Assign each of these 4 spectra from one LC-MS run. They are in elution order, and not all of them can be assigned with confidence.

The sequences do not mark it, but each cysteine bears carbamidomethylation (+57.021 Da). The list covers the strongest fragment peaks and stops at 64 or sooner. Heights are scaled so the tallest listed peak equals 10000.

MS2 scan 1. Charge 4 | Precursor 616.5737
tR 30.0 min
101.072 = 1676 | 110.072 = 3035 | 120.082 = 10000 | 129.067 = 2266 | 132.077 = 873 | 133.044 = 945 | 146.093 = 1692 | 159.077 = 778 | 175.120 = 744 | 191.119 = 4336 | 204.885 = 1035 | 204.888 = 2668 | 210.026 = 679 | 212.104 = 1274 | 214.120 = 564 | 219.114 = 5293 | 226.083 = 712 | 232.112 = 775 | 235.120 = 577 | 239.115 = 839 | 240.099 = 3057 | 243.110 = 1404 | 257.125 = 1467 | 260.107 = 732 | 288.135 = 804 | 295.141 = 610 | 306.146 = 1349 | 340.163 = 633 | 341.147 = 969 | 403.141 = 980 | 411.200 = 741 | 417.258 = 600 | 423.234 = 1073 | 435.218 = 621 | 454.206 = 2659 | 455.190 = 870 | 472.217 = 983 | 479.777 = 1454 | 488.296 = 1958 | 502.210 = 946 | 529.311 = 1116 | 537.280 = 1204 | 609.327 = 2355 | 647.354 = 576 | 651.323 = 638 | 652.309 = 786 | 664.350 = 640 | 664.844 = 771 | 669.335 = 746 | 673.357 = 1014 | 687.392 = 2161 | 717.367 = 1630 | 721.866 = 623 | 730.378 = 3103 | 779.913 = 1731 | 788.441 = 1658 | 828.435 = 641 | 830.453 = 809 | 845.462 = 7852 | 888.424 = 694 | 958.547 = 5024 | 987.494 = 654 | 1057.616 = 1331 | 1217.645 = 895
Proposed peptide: N(deam)SLRFASKVNQCVIGTAQANRK
Chance of being right: 55%
Alternatives: NSLRFASKVNQCVIGTAQANRK with an M+1 precursor (confidence 35%)
Fragment ions for the first candidate: 101.072 [imm Q], 120.082 [imm F], 133.044 [imm C(cam)], 159.077 [internal AS], 191.119 [internal FA-CO], 214.120 [internal VN], 219.114 [internal FA], 232.112 [internal CV-CO], 243.110 [internal NQ], 260.107 [internal CV], 288.135 [internal FAS-H2O], 306.146 [internal FAS], 403.141 [internal NQC], 417.258 [y3], 423.234 [y8++], 479.777 [y9++], 488.296 [y4], 502.210 [internal VNQC], 529.311 [y10++], 609.327 [y11++], 664.350 [y12-H2O++], 664.844 [y12-NH3++], 673.357 [y12++], 687.392 [y6], 721.866 [y13-NH3++], 730.378 [y13++], 779.913 [y14++], 788.441 [y7], 828.435 [y8-NH3], 845.462 [y8], 958.547 [y9], 1057.616 [y10], 1217.645 [y11]

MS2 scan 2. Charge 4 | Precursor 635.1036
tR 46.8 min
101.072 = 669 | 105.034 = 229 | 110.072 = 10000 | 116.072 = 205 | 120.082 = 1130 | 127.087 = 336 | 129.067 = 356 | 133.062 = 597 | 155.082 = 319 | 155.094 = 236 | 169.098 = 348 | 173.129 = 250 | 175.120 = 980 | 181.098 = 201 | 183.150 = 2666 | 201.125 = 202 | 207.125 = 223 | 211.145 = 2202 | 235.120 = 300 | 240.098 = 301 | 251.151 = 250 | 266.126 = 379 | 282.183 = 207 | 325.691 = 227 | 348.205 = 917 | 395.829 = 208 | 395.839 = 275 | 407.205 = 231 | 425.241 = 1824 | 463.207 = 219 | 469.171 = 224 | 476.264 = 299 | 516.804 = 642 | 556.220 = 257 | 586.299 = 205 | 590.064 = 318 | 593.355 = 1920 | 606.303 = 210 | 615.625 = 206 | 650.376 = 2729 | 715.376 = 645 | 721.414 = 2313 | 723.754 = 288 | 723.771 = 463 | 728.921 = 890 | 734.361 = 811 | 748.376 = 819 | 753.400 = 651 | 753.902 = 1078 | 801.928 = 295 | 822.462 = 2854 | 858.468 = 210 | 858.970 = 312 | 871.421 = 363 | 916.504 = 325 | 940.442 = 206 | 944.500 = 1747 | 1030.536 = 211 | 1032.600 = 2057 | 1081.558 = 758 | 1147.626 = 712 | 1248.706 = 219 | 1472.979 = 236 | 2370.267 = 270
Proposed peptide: PLHQGSAGPVHPLVDPLTAGPHLAR
Chance of being right: 99%
Precursor error: +7.5 ppm
Stretches of unproven order: P1-L2, G5-G8, P9-V10, P12-V14, P21-A24
Fragment ions: 101.072 [imm Q], 110.072 [imm H], 127.087 [internal GP-CO], 129.067 [internal AG], 155.082 [internal GP], 175.120 [y1], 183.150 [a2], 207.125 [internal HP-CO], 211.145 [b2], 235.120 [internal HP], 251.151 [internal LH], 266.126 [internal HQ], 325.691 [y6++], 348.205 [b3], 425.241 [internal PLVD], 476.264 [b4], 516.804 [y10++], 593.355 [y5], 650.376 [y6], 721.414 [y7], 728.921 [y14++], 748.376 [b8], 753.400 [b15++], 753.902 [b15++ iso1], 801.928 [b16++], 822.462 [y8], 858.468 [b17++], 858.970 [b17++ iso1], 916.504 [a10], 944.500 [b10], 1032.600 [y10], 1081.558 [b11], 1147.626 [y11]

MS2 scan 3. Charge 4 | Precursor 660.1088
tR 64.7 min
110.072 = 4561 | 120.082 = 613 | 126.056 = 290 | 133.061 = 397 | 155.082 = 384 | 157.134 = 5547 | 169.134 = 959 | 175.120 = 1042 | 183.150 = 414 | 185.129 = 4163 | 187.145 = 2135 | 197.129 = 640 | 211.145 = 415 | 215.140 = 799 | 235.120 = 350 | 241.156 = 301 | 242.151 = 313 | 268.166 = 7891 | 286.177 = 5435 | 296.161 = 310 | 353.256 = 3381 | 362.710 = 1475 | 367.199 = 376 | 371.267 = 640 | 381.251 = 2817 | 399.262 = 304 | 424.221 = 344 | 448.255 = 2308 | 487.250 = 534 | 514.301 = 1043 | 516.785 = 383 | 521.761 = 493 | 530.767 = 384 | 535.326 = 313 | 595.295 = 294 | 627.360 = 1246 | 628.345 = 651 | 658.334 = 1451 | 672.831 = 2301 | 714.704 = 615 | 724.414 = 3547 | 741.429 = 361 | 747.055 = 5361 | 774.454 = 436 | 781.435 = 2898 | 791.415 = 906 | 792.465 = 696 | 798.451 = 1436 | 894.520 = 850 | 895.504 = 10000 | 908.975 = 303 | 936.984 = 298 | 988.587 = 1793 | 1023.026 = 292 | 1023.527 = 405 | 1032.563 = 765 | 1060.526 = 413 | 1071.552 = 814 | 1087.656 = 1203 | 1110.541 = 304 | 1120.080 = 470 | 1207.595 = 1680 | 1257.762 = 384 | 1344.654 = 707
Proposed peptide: ALTIPPTAGPHPFASFHPGLNPLER
Chance of being right: 99%
Precursor error: +7.5 ppm
Stretches of unproven order: A1-L2, T7-A8, G9-H11, P12-F16, P22-E24
Fragment ions: 110.072 [imm H], 120.082 [imm F], 155.082 [internal GP], 157.134 [a2], 175.120 [y1], 183.150 [internal IP-CO], 185.129 [b2], 187.145 [internal LT-CO], 197.129 [internal LT-H2O], 211.145 [internal IP], 215.140 [internal LT], 235.120 [internal PH], 268.166 [b3-H2O], 286.177 [b3], 296.161 [internal PPT], 367.199 [internal PPTA], 371.267 [a4], 381.251 [b4-H2O], 399.262 [b4], 424.221 [internal PPTAG], 448.255 [y8++], 514.301 [y4], 516.785 [y9++], 628.345 [y5], 714.704 [y20+++], 741.429 [y6], 747.055 [y21+++], 791.415 [y14++], 798.451 [y7], 895.504 [y8], 936.984 [y17++], 1023.026 [y19++], 1023.527 [y19++ iso1], 1032.563 [y9], 1071.552 [y20++], 1120.080 [y21++]
Likely co-fragmented peptide: APAPVVLGSPVVLGPPVGQAR (3+, m/z 661.06): 535.326 [b6], 627.360 [y6], 724.414 [y7], 781.435 [y8], 792.465 [b9], 894.520 [y9], 988.587 [b11], 1087.656 [b12], 1257.762 [b14]

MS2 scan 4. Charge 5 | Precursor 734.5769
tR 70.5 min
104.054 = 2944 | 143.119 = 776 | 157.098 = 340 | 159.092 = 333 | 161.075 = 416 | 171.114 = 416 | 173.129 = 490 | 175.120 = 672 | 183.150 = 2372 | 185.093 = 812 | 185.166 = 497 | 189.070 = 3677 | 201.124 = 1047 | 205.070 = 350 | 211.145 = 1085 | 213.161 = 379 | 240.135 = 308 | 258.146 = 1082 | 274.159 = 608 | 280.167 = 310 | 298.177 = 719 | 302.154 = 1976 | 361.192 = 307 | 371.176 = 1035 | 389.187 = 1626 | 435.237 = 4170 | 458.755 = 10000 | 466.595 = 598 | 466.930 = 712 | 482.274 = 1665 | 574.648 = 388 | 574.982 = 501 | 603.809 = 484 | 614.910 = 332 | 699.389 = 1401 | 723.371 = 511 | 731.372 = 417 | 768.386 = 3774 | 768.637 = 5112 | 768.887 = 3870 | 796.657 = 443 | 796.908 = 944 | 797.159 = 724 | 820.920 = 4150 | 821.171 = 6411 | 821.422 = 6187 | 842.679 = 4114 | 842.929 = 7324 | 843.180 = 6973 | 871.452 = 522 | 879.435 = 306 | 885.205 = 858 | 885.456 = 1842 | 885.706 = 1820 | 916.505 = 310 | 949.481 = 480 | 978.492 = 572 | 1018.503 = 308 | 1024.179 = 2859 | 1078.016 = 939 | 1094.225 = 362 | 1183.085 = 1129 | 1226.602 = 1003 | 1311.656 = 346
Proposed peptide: MGISPLPGGERFPYPSFHWDPIRDPLRDPYR
Chance of being right: 90%
Precursor error: +9.1 ppm
Stretches of unproven order: M1-G2, P5-L6, P7-D20, P21-D24, P25-D28, P29-Y30
Fragment ions: 104.054 [imm M], 159.092 [imm W], 161.075 [a2], 175.120 [y1], 189.070 [b2], 240.135 [internal GIS-H2O], 258.146 [internal GIS], 274.159 [a3], 280.167 [internal ISP-H2O], 298.177 [internal ISP], 302.154 [b3], 361.192 [a4], 371.176 [b4-H2O], 389.187 [b4], 435.237 [y3], 458.755 [y7++], 466.595 [y11+++], 466.930 [y11+++ iso1], 482.274 [internal DPIR], 699.389 [y11++], 916.505 [y7], 1024.179 [y25+++], 1094.225 [y27+++]

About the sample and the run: The sample analysed here came from Homo sapiens. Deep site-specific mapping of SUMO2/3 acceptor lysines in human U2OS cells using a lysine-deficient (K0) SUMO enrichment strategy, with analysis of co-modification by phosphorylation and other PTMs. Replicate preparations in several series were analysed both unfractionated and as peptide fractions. Experimental condition: strain: U2OS; material: cells; method: Q Exactive HF; fraction: F4. Fragmentation used: HCD.